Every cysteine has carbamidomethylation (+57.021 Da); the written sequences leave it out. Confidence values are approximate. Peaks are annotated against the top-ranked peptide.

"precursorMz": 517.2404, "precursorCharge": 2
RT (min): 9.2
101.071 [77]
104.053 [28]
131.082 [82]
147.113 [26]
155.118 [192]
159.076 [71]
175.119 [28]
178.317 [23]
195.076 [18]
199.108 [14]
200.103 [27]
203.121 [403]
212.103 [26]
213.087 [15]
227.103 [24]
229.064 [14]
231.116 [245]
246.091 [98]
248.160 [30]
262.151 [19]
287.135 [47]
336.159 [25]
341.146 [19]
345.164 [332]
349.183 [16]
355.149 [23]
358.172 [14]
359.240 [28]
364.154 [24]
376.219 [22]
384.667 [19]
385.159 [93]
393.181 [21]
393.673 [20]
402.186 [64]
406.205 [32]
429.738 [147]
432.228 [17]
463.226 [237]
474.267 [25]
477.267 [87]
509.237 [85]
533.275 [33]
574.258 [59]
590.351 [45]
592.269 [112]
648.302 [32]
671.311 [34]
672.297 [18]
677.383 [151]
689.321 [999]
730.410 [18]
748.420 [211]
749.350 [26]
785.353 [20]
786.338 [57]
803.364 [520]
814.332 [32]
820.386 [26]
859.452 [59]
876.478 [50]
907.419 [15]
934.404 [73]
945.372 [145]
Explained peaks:
y1: 175.119
y2: 262.151
y3: 349.183
y4: 406.205
y5: 463.226
y6: 592.269
y7: 689.321
y8: 803.364
y8^2: 402.186
y9: 934.404
b2: 231.116
y6-18: 574.258
y7-18: 671.311
y7-17: 672.297
y7-18^2: 336.159
y8-18: 785.353
y8-17: 786.338
y8-18^2: 393.181
y8-17^2: 393.673
a2: 203.121
PE-28 internal: 199.108
NP internal: 212.103
PE internal: 227.103
MN internal: 246.091
NPE internal: 341.146
M immonium: 104.053
Candidate peptides:
1. VMNPEGGSSR	0.99
PTMs: none | Precursor error: +0.4 ppm | Bonds covered: 9 of 9 | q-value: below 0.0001 | Measured neutral mass: 1032.466 Da | Stretches of unproven order: none
Likely interfering peptide: SAQASLTQTK [z=2] - y1 147.113, b2 159.076, y2 248.160, b3 287.135, b4 358.172, y3 376.219, y4 477.267, y5 590.351, y6 677.383, y7 748.420, y8 876.478

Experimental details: The sample: organism: Homo sapiens; method: Orbitrap Fusion Lumos, trypsin digest, EThcD. Digestion: trypsin. Ions fragmented via HCD.